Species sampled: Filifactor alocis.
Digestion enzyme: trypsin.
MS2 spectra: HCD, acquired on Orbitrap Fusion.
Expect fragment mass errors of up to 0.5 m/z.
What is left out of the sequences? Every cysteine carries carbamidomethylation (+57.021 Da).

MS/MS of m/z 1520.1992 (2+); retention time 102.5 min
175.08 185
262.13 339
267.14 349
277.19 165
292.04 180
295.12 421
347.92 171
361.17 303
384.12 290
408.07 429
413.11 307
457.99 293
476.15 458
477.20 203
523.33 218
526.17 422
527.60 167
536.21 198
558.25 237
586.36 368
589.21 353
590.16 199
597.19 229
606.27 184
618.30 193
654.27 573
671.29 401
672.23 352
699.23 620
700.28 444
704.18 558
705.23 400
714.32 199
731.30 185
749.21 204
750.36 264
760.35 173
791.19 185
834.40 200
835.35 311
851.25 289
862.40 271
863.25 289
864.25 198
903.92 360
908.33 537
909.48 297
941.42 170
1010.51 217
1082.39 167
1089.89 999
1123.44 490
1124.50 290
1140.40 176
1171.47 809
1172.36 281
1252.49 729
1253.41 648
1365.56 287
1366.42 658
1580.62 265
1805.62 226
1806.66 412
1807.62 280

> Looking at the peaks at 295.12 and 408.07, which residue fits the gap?
The gap amounts to 112.95; the matching residue is leucine or isoleucine (L/I) at residue mass 113.08.

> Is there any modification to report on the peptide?
No modifications to list.

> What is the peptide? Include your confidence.
1) MYLAGYYPTSSPEDVIENTGFDIDVSR (near certain)

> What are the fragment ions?
y1	175.08
y2	262.13
a2	267.14
b2	295.12
y3	361.17
b3	408.07
y4	476.15
b5	536.21
y5	589.21
b6	699.23
y6	704.18
y7-NH3 or a7	834.40
y7	851.25
b7	862.40
y16^2	903.92
y8	908.33
y8 iso1	909.48
b8-H2O	941.42
y20^2	1089.89
y10	1123.44
y10 iso1	1124.50
y21^2	1171.47
y11	1252.49
y11 iso1	1253.41
y12	1365.56
y16	1805.62

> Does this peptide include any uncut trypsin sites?
None present.

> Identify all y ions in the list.
y1, y2, y3, y4, y5, y6, y7, y8, y10, y11, y12, y16, y20 and y21.

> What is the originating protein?
Glutaconate CoA-transferase subunit B (gctB, D6GTN2), residues 207 to 233.

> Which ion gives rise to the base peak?
The ion observed at m/z 1089.89 is y20^2. It represents the last 20 residues (PTSSPEDVIENTGFDIDVSR), charge 2+.